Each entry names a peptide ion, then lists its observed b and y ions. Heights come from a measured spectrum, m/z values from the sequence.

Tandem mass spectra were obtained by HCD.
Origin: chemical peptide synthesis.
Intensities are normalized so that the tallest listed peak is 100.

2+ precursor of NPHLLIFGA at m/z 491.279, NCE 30
* m_z:147.076, ab:100, assignment:y2
* m_z:294.145, ab:39, assignment:y3
* m_z:344.711, ab:2, assignment:b6 2+
* m_z:349.162, ab:13, assignment:b3
* m_z:407.229, ab:2, assignment:y4
* m_z:434.258, ab:5, assignment:y8 2+
* m_z:462.246, ab:24, assignment:b4
* m_z:575.330, ab:60, assignment:b5
* m_z:688.414, ab:60, assignment:b6
* m_z:835.482, ab:14, assignment:b7
* m_z:892.504, ab:5, assignment:b8

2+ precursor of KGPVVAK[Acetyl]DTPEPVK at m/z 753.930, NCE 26
* m_z:147.113, ab:23, assignment:y1
* m_z:343.234, ab:96, assignment:y3
* m_z:382.245, ab:28, assignment:b4
* m_z:481.313, ab:30, assignment:b5
* m_z:569.329, ab:14, assignment:y5
* m_z:582.817, ab:10, assignment:b11 2+
* m_z:661.372, ab:52, assignment:y12 2+
* m_z:670.377, ab:69, assignment:y6
* m_z:689.882, ab:36, assignment:y13 2+
* m_z:785.404, ab:15, assignment:y7
* m_z:837.483, ab:65, assignment:b8
* m_z:938.531, ab:33, assignment:b9
* m_z:955.509, ab:33, assignment:y8
* m_z:1026.547, ab:71, assignment:y9
* m_z:1125.615, ab:64, assignment:y10
* m_z:1164.626, ab:100, assignment:b11
* m_z:1360.747, ab:25, assignment:b13
* m_z:1378.758, ab:46, assignment:y13

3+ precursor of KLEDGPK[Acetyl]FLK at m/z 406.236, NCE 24
* m_z:147.113, ab:81, assignment:y1
* m_z:204.136, ab:13, assignment:y3 2+
* m_z:242.186, ab:11, assignment:b2
* m_z:243.632, ab:2, assignment:b4 2+
* m_z:260.197, ab:40, assignment:y2
* m_z:337.715, ab:69, assignment:y5 2+
* m_z:366.226, ab:18, assignment:y6 2+
* m_z:371.229, ab:14, assignment:b3
* m_z:405.721, ab:9, assignment:b7 2+
* m_z:407.265, ab:100, assignment:y3
* m_z:423.740, ab:1, assignment:y7 2+
* m_z:479.256, ab:4, assignment:b8 2+
* m_z:486.256, ab:36, assignment:b4
* m_z:543.277, ab:36, assignment:b5
* m_z:577.371, ab:81, assignment:y4
* m_z:674.424, ab:29, assignment:y5
* m_z:731.445, ab:6, assignment:y6
* m_z:810.436, ab:14, assignment:b7
* m_z:846.472, ab:2, assignment:y7
* m_z:957.504, ab:13, assignment:b8

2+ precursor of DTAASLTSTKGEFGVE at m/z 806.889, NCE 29
* m_z:148.060, ab:72, assignment:y1
* m_z:217.082, ab:29, assignment:b2
* m_z:247.129, ab:34, assignment:y2
* m_z:288.119, ab:67, assignment:b3
* m_z:304.150, ab:13, assignment:y3
* m_z:359.156, ab:57, assignment:b4
* m_z:446.188, ab:32, assignment:b5
* m_z:451.219, ab:18, assignment:y4
* m_z:559.272, ab:22, assignment:b6
* m_z:660.320, ab:25, assignment:b7
* m_z:683.828, ab:10, assignment:b14 2+
* m_z:733.362, ab:10, assignment:b15 2+
* m_z:747.352, ab:5, assignment:b8
* m_z:765.378, ab:20, assignment:y7
* m_z:866.425, ab:28, assignment:y8
* m_z:953.457, ab:46, assignment:y9
* m_z:1033.516, ab:5, assignment:b11
* m_z:1054.505, ab:100, assignment:y10
* m_z:1162.559, ab:30, assignment:b12
* m_z:1167.589, ab:34, assignment:y11
* m_z:1254.621, ab:46, assignment:y12
* m_z:1309.627, ab:6, assignment:b13
* m_z:1325.658, ab:13, assignment:y13
* m_z:1366.649, ab:18, assignment:b14

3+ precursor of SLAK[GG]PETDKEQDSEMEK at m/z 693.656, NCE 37
* m_z:147.113, ab:39, assignment:y1
* m_z:201.123, ab:86, assignment:b2
* m_z:276.155, ab:23, assignment:y2
* m_z:407.196, ab:27, assignment:y3
* m_z:623.271, ab:47, assignment:y5
* m_z:670.288, ab:23, assignment:y11 2+
* m_z:734.809, ab:15, assignment:y12 2+
* m_z:738.297, ab:16, assignment:y6
* m_z:783.335, ab:100, assignment:y13 2+
* m_z:866.356, ab:21, assignment:y7
* m_z:995.399, ab:38, assignment:y8
* m_z:1123.494, ab:21, assignment:y9
* m_z:1238.521, ab:12, assignment:y10
* m_z:1339.568, ab:21, assignment:y11
* m_z:1565.664, ab:31, assignment:y13

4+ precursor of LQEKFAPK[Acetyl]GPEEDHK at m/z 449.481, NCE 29
* m_z:142.589, ab:2, assignment:y2 2+
* m_z:147.113, ab:22, assignment:y1
* m_z:242.150, ab:30, assignment:b2
* m_z:284.172, ab:49, assignment:y2
* m_z:323.682, ab:3, assignment:b5 2+
* m_z:359.200, ab:8, assignment:b6 2+
* m_z:360.177, ab:17, assignment:y9 3+
* m_z:371.193, ab:7, assignment:b3
* m_z:377.672, ab:29, assignment:y6 2+
* m_z:399.199, ab:14, assignment:y3
* m_z:406.183, ab:28, assignment:y7 2+
* m_z:407.727, ab:3, assignment:b7 2+
* m_z:491.235, ab:10, assignment:y8 2+
* m_z:499.287, ab:3, assignment:b4
* m_z:518.591, ab:3, assignment:y13 3+
* m_z:521.290, ab:11, assignment:b9 2+
* m_z:528.241, ab:25, assignment:y4
* m_z:539.762, ab:100, assignment:y9 2+
* m_z:561.278, ab:2, assignment:y14 3+
* m_z:575.280, ab:12, assignment:y10 2+
* m_z:646.356, ab:15, assignment:b5
* m_z:648.815, ab:3, assignment:y11 2+
* m_z:657.284, ab:20, assignment:y5
* m_z:712.862, ab:3, assignment:y12 2+
* m_z:717.393, ab:22, assignment:b6
* m_z:754.337, ab:37, assignment:y6
* m_z:811.358, ab:76, assignment:y7
* m_z:981.464, ab:12, assignment:y8
* m_z:1078.516, ab:4, assignment:y9

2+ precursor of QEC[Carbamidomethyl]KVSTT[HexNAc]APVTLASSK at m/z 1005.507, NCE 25
* m_z:234.145, ab:16, assignment:y2
* m_z:321.177, ab:13, assignment:y3
* m_z:392.214, ab:38, assignment:y4
* m_z:546.234, ab:19, assignment:b4
* m_z:606.346, ab:16, assignment:y6
* m_z:645.302, ab:97, assignment:b5
* m_z:732.334, ab:16, assignment:b6
* m_z:802.467, ab:100, assignment:y8
* m_z:873.504, ab:62, assignment:y9
* m_z:876.956, ab:47, assignment:y15 2+
* m_z:1177.631, ab:15, assignment:y10
* m_z:1365.711, ab:66, assignment:y12
* m_z:1464.779, ab:20, assignment:y13

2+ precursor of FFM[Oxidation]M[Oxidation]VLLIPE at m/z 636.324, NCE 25
* m_z:245.113, ab:100, assignment:y2
* m_z:358.197, ab:3, assignment:y3
* m_z:589.215, ab:1, assignment:b4
* m_z:688.283, ab:5, assignment:b5
* m_z:801.367, ab:10, assignment:b6
* m_z:914.451, ab:26, assignment:b7
* m_z:1027.536, ab:17, assignment:b8

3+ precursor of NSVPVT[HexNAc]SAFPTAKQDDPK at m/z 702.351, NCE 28
* m_z:147.113, ab:1, assignment:y1
* m_z:202.082, ab:19, assignment:b2
* m_z:244.166, ab:53, assignment:y2
* m_z:301.151, ab:32, assignment:b3
* m_z:359.193, ab:1, assignment:y3
* m_z:602.278, ab:2, assignment:y5
* m_z:730.373, ab:1, assignment:y6
* m_z:801.399, ab:100, assignment:b6
* m_z:902.952, ab:13, assignment:y15 2+
* m_z:952.486, ab:8, assignment:y16 2+
* m_z:999.511, ab:15, assignment:y9
* m_z:1146.579, ab:4, assignment:y10
* m_z:1217.616, ab:2, assignment:y11
* m_z:1304.637, ab:2, assignment:b11

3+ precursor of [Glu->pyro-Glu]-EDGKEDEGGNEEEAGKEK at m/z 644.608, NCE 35
* m_z:147.113, ab:19, assignment:y1
* m_z:227.066, ab:16, assignment:b2
* m_z:231.140, ab:2, assignment:y4 2+
* m_z:266.658, ab:10, assignment:y5 2+
* m_z:276.155, ab:31, assignment:y2
* m_z:284.088, ab:7, assignment:b3
* m_z:331.179, ab:4, assignment:y6 2+
* m_z:393.151, ab:9, assignment:b7 2+
* m_z:395.701, ab:8, assignment:y7 2+
* m_z:404.250, ab:12, assignment:y3
* m_z:412.183, ab:23, assignment:b4
* m_z:421.662, ab:9, assignment:b8 2+
* m_z:450.173, ab:4, assignment:b9 2+
* m_z:460.222, ab:8, assignment:y8 2+
* m_z:461.272, ab:63, assignment:y4
* m_z:507.194, ab:3, assignment:b10 2+
* m_z:517.243, ab:9, assignment:y9 2+
* m_z:532.309, ab:100, assignment:y5
* m_z:541.225, ab:36, assignment:b5
* m_z:545.754, ab:5, assignment:y10 2+
* m_z:571.715, ab:26, assignment:b11 2+
* m_z:574.265, ab:12, assignment:y11 2+
* m_z:638.786, ab:5, assignment:y12 2+
* m_z:656.252, ab:60, assignment:b6
* m_z:661.352, ab:89, assignment:y6
* m_z:696.300, ab:5, assignment:y13 2+
* m_z:760.821, ab:5, assignment:y14 2+
* m_z:785.295, ab:26, assignment:b7
* m_z:790.394, ab:62, assignment:y7
* m_z:842.316, ab:12, assignment:b8
* m_z:893.356, ab:4, assignment:b17 2+
* m_z:899.338, ab:21, assignment:b9
* m_z:919.437, ab:21, assignment:y8
* m_z:1013.381, ab:36, assignment:b10
* m_z:1033.480, ab:4, assignment:y9
* m_z:1090.501, ab:2, assignment:y10
* m_z:1142.423, ab:13, assignment:b11
* m_z:1147.523, ab:4, assignment:y11
* m_z:1271.466, ab:5, assignment:b12
* m_z:1400.508, ab:2, assignment:b13

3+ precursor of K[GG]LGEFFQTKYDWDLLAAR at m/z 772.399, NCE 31
* m_z:175.119, ab:7, assignment:y1
* m_z:246.156, ab:3, assignment:y2
* m_z:317.193, ab:7, assignment:y3
* m_z:356.229, ab:16, assignment:b2
* m_z:413.251, ab:5, assignment:b3
* m_z:430.277, ab:11, assignment:y4
* m_z:542.293, ab:7, assignment:b4
* m_z:543.361, ab:18, assignment:y5
* m_z:625.830, ab:6, assignment:y10 2+
* m_z:658.388, ab:14, assignment:y6
* m_z:676.354, ab:7, assignment:y11 2+
* m_z:678.851, ab:2, assignment:b10 2+
* m_z:689.362, ab:8, assignment:b5
* m_z:736.364, ab:4, assignment:b11 2+
* m_z:740.383, ab:4, assignment:y12 2+
* m_z:813.917, ab:12, assignment:y13 2+
* m_z:836.430, ab:6, assignment:b6
* m_z:844.468, ab:24, assignment:y7
* m_z:886.918, ab:2, assignment:b13 2+
* m_z:887.452, ab:19, assignment:y14 2+
* m_z:943.460, ab:4, assignment:b14 2+
* m_z:951.973, ab:5, assignment:y15 2+
* m_z:959.495, ab:25, assignment:y8
* m_z:964.489, ab:5, assignment:b7
* m_z:980.484, ab:100, assignment:y16 2+
* m_z:1037.026, ab:23, assignment:y17 2+
* m_z:1065.536, ab:5, assignment:b8
* m_z:1122.558, ab:42, assignment:y9
* m_z:1250.653, ab:8, assignment:y10
* m_z:1351.700, ab:9, assignment:y11
* m_z:1479.759, ab:2, assignment:y12